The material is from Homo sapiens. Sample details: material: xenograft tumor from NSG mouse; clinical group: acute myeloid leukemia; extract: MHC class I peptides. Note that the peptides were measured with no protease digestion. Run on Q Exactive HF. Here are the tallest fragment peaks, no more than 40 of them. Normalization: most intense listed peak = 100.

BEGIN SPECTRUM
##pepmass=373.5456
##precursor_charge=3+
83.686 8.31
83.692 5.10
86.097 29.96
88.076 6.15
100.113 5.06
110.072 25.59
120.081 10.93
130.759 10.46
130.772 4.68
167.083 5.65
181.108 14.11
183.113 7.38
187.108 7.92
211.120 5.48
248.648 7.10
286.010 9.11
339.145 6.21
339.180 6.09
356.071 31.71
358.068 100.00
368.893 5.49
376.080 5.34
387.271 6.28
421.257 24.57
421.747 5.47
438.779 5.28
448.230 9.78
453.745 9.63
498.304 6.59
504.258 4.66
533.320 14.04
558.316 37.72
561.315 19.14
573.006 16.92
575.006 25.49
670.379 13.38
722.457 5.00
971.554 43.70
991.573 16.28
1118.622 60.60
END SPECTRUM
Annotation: 86.097 [imm(L/I)], 110.072 [imm(H)], 120.081 [imm(F)], 211.120 [b2-NH3], 421.257 [y3], 448.230 [b4], 533.320 [a5], 558.316 [y4], 561.315 [b5], 1118.622 [prec]
Proposed peptides:
1. ARYGLHVRF | 90%
PTMs: none; Chemical formula: C52H79N17O11; Calculated mass: 1117.6145 Da; Mass error: +0.4 ppm; Bonds covered: 3 of 8; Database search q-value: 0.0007; Protein: 2-oxoglutarate and iron-dependent oxygenase domain-containing protein 2 (OGFOD2, Q6N063); Measured neutral mass: 1117.615 Da